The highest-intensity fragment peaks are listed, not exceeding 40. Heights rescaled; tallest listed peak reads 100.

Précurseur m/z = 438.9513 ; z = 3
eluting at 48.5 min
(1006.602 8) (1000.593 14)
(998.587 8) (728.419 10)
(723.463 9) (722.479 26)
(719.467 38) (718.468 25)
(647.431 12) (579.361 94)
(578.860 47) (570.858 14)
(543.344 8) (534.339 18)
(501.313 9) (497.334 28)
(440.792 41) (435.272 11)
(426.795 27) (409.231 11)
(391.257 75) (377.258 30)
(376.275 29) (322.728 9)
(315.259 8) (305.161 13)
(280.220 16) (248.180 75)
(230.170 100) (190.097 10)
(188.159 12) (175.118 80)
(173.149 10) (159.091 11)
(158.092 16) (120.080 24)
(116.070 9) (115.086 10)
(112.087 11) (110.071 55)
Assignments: [(175.12, "y1+ +R"), (435.27, "y3+ +LF"), (534.34, "y4+ +V"), (728.42, "y6+ +GH"), (322.73, "b2++ +(tmt)-K(tmt)G"), (391.26, "b3++ +H"), (440.79, "b4++ +V"), (497.33, "b5++ +L"), (158.09, "y1-NH3+"), (305.16, "y2-NH3+"), (110.07, "Imm-H"), (112.09, "Imm-R-NH3"), (120.08, "Imm-F"), (230.17, "cleaved tag")]
Top hit: (tmt)-K(tmt)GHVLFR (confidence 0.99)
Modifications: a TMT 6/10/11-plex tag on the N-terminus and a TMT 6/10/11-plex tag on K1 | Chemical formula: C56[13C]8H105N15[15N]2O12 | Monoisotopic mass: 1313.8338 Da | Error: -1.3 ppm | Explained intensity: 46% | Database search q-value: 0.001 | From protein: Inter-alpha-trypsin inhibitor heavy chain H1 (ITIH1, Q0VCM5) | Residues: 224-230 | Protein's organism: Bos taurus | Neutral mass: 1313.832 Da

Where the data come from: The sample analysed here came from Bos taurus. Recorded for this sample: material: serum; time: 12-24 h after calving; mixed groups: retained placenta and physiologic puerperium samples plus pooled internal standard. Digestion of the proteins employed trypsin. Instrument | Q Exactive.